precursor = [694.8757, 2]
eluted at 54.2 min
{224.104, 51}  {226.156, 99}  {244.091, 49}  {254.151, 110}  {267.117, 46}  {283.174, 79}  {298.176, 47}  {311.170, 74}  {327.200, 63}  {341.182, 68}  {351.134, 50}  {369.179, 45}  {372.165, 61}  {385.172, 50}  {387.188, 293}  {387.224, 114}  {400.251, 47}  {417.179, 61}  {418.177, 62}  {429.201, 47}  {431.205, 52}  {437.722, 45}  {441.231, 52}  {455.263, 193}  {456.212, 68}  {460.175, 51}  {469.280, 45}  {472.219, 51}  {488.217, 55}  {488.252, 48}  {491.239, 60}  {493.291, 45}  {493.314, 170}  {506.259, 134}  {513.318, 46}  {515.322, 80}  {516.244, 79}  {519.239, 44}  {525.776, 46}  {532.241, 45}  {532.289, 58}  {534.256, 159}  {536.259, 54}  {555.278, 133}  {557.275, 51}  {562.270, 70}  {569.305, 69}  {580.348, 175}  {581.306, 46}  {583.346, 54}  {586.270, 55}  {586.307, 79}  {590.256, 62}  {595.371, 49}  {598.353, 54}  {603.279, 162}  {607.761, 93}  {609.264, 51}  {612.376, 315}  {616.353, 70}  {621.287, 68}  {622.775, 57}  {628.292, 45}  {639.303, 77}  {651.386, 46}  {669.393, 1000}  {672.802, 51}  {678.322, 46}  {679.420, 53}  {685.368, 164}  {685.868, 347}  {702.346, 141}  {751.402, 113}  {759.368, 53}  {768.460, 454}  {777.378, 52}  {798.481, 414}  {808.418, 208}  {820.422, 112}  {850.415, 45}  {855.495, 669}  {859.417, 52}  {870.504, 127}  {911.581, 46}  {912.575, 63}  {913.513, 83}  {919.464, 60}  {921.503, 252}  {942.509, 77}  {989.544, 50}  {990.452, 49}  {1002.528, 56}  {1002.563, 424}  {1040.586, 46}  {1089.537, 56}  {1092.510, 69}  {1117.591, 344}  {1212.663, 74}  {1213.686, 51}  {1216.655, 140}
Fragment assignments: 226.156 [int. PK]; 254.151 [b3-H2O]; 283.174 [int. GPK]; 298.176 [int. PIS]; 341.182 [int. SVGP]; 369.179 [b4-H2O]; 387.188 [b4]; 387.224 [y4]; 506.259 [a5]; 515.322 [y5]; 516.244 [b5-H2O]; 534.256 [b5]; 603.279 [b6-H2O]; 612.376 [y6]; 621.287 [b6]; 651.386 [y7-H2O]; 669.393 [y7]; 685.868 [p-H2O^2]; 702.346 [b7-H2O]; 759.368 [b8-H2O]; 768.460 [y8]; 777.378 [b8]; 855.495 [y9]; 1002.528 [b10]; 1002.563 [y10]; 1117.591 [y11]; 1212.663 [b12]; 1216.655 [y12]
Proposed peptides:
* ATVDFSVGPKPISA: 99%
PTMs: none
Chemical formula: C63H101N15O20
Theoretical neutral mass: 1387.7347 Da
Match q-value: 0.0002
Precursor neutral mass: 1387.737 Da
Residues whose order the peaks leave open: A1-T2, P11-I12, S13-A14

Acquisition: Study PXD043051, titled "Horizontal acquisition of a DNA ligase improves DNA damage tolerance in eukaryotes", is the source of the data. organism=Adineta vaga. The sample: material: whole animal soluble protein extract. The protein sample was treated with trypsin for digestion. Which instrument? timsTOF Pro.